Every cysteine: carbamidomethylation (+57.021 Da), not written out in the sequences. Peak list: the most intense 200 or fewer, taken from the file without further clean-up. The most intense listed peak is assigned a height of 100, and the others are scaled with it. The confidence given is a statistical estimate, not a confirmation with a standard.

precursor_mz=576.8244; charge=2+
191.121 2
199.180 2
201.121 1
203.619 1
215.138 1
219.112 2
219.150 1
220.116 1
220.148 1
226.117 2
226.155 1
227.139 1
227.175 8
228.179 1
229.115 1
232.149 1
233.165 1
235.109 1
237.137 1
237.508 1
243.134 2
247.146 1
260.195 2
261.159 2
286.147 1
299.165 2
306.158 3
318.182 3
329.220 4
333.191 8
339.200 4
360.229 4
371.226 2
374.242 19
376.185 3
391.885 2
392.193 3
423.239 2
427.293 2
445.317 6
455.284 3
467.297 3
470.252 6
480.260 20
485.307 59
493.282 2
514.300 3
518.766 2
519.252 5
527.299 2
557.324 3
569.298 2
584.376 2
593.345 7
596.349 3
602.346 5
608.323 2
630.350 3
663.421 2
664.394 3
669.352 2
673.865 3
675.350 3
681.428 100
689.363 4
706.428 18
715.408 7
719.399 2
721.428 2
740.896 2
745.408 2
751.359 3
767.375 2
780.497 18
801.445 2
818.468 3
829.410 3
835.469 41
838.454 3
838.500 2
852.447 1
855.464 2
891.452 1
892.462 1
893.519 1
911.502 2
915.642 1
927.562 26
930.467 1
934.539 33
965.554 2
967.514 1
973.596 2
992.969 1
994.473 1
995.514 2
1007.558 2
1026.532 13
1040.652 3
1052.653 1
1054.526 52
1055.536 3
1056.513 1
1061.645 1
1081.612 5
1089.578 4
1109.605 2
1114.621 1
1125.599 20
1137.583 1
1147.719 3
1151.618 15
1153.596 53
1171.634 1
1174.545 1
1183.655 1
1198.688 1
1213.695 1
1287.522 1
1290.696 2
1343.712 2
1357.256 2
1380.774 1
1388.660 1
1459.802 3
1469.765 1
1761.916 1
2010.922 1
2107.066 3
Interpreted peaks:
333.191  y2 +WK
480.260  y3 +F
593.345  y4 +L
706.428  y5 +L
835.469  y6 +E
934.539  y7 +V
1081.612  y8 +F
219.112  b2 +AF
318.182  b3 +V
191.121  a2
220.116  b2 isotope
Putative peptide: AFVELLFWK
Certainty: confident, 99%
Alternatives: n/a
Molecular formula: C60H85N11O12
Mass error: -3.2 ppm
Share of listed intensity explained: 19%
Bond coverage: 7 of 8
Measured neutral mass: 1151.634 Da

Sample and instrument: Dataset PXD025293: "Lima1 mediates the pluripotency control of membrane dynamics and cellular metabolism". Taxonomy: Mus musculus. Experimental condition: treatment: proximity-dependent biotinylation of Lima1 interactors; extract: anti-biotin antibody enrichment of biotinylated peptides. Protein cleavage by trypsin. For these measurements the instrument was timsTOF Pro. Charge deconvolution was applied to those fragments whose charge was readable.